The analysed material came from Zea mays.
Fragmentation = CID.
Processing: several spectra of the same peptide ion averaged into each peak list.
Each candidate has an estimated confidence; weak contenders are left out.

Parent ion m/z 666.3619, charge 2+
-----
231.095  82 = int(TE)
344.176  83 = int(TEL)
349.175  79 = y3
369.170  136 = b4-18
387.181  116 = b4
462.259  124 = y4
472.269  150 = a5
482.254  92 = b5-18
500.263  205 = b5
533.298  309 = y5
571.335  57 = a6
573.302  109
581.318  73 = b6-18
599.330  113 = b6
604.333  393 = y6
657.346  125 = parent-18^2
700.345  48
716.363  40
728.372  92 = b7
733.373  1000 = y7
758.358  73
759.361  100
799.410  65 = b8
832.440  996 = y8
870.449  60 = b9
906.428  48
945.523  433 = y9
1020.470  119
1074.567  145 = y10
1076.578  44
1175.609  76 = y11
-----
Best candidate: GVTELVEAALSSR
P(correct): 99%
Calculated mass: 1330.7092 Da; Intensity explained: 90%; Order not fixed by the main ion series: G1-V2, S11-R13